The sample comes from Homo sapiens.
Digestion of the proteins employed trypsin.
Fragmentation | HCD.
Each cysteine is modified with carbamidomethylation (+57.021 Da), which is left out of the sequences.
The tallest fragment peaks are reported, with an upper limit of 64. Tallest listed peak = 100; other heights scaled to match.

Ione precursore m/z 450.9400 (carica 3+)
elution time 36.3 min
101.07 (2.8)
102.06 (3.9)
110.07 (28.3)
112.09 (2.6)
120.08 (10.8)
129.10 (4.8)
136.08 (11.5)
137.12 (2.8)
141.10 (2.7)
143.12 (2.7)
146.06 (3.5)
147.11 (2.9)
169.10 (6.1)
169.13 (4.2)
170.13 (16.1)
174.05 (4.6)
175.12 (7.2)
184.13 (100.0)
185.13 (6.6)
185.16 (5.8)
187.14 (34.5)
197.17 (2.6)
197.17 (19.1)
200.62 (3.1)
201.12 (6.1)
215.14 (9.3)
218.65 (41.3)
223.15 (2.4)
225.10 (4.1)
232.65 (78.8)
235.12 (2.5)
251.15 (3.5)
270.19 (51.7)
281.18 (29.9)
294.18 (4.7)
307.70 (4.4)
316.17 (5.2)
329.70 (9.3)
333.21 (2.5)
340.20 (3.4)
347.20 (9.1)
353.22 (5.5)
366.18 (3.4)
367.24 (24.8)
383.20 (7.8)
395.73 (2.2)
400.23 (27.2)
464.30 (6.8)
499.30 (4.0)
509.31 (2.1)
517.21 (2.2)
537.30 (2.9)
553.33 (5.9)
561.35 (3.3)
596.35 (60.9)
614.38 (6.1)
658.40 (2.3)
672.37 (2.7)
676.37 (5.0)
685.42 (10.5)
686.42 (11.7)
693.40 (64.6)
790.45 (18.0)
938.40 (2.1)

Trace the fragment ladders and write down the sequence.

The precursor, m/z 450.9400 with charge state 3+, has neutral mass 1349.798 Da.

The y ions, taken from the C-terminus, build up from water plus a proton (19.018):
y1 175.12: +156.10 = R
y 400.23: +225.11 = a gap (could be P + Q, in either order)
y 499.30: +99.07 = V
y 596.35: +97.05 = P
y 693.40: +97.05 = P
y 790.45: +97.05 = P
Going from the last y ion to the whole peptide (MH+): 560.36 = unidentified residues

The b ions, taken from the N-terminus, build up from a proton (1.007):
b2 270.19: +269.18 = a gap (could be L/I + R, in either order)
b3 367.24: +97.05 = P
b4 464.30: +97.06 = P
b5 561.35: +97.05 = P
b6 658.40: +97.05 = P

The steps fix [gap 269.18]PPPPPPV[gap 225.11]R, where a mass stands for residues that they leave open.

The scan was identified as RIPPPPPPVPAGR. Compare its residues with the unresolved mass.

269.18: RI, 269.185 by calculation
225.11: PAG, 225.111 by calculation
The whole peptide comes to 1349.793 Da, against 1349.798 measured.

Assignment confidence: 0.90
Annotated peaks: 112.09: imm R-NH3, 141.10: internal-PA-CO, 169.10: internal-PA, 175.12: y1, 184.13: b3++, 200.62: y4++, 232.65: b4++, 270.19: b2, 281.18: b5++, 294.18: internal-PPV, 329.70: b6++, 347.20: y7++, 367.24: b3, 383.20: y4-NH3, 395.73: y8++, 400.23: y4, 464.30: b4, 499.30: y5, 561.35: b5, 596.35: y6, 658.40: b6, 676.37: y7-NH3, 693.40: y7, 790.45: y8